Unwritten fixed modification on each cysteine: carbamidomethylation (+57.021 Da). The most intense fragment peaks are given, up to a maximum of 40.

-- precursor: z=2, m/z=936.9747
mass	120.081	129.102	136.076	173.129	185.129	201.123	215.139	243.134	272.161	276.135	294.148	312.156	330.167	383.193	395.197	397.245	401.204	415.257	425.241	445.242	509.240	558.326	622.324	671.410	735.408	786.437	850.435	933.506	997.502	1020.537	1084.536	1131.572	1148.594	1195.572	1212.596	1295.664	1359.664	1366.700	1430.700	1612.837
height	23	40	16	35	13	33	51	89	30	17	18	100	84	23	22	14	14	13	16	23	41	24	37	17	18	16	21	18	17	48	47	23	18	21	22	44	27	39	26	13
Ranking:
- LESIAFQSFDILNTM[Oxidation]K | 99%
Mods: oxidation on M15 | Intensity explained: 91% | Precursor neutral mass: 1871.935 Da
What each peak is: F immonium 120.081, y1-18 129.102, int SI-28 173.129, int IA 185.129, int SI 201.123, a2 215.139, b2 243.134, int SIA 272.161, y2-18 276.135, y2 294.148, b3-18 312.156, b3 330.167, y3 395.197, int ESIA 401.204, b4-18 425.241, y4-64 445.242, y4 509.240, y5-64 558.326, y5 622.324, y6-64 671.410, y6 735.408, y7-64 786.437, y7 850.435, y8-64 933.506, y8 997.502, y9-64 1020.537, y9 1084.536, y10-64 1148.594, y10-17 1195.572, y10 1212.596, y11-64 1295.664, y11 1359.664, y12-64 1366.700, y12 1430.700

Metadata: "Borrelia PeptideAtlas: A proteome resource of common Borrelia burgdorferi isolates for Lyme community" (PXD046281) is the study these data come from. Sample organism: Borreliella burgdorferi. Experimental condition: run type: fraction series; strain: B31-5A4; extract: total proteome, high pH reversed-phase fractionation; fraction: fraction 9.